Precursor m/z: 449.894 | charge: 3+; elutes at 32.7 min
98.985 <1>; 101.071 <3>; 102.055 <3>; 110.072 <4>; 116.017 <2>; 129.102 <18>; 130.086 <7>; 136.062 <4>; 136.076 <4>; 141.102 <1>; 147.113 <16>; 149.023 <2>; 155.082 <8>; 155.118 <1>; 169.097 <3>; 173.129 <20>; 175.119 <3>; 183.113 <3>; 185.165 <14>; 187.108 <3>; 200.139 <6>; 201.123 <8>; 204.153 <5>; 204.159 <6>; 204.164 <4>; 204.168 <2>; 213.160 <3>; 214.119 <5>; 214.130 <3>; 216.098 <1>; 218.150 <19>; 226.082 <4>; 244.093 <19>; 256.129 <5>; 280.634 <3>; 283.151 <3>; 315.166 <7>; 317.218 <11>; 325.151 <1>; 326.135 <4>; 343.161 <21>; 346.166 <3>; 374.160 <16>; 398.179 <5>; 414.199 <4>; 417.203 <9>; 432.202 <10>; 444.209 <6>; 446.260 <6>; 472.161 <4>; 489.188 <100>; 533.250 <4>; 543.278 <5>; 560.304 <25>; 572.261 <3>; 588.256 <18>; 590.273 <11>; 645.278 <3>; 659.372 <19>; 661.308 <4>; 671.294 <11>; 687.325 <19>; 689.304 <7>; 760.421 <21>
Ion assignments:
m/z 489.19: b4
m/z 560.30: y5
m/z 343.16: VNE internal
m/z 760.42: y7
m/z 244.09: NE internal
m/z 218.15: y2
m/z 659.37: y6
m/z 129.10: y1-H2O
m/z 588.26: b5
m/z 374.16: b3
m/z 147.11: y1
m/z 317.22: y3
m/z 671.29: b6-H2O
m/z 201.12: y2-NH3
m/z 689.30: b6
m/z 315.17: TVN internal
m/z 130.09: y1-NH3
m/z 444.21: TVNE internal
m/z 200.14: y2-H2O
m/z 446.26: y4
m/z 214.12: VN internal
m/z 543.28: y5-NH3
m/z 472.16: b4-NH3
m/z 661.31: a6
m/z 226.08: NE-H2O internal
m/z 414.20: NEVA internal
m/z 346.17: a3
m/z 214.13: b2
m/z 102.06: imm. E
m/z 216.10: NE-CO internal
m/z 325.15: VNE-H2O internal
Top candidate: RGC[Carbamidomethyl]DVTVNEVAK (confidence 0.99)
Molecular formula: C54H94N18O20S
Calculated monoisotopic mass: 1346.6612 Da
Intensity explained: 69%
Backbone bonds with an ion: 10 of 11
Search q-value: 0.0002

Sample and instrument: Cleaved with trypsin. Measurements were performed with Q Exactive as the instrument.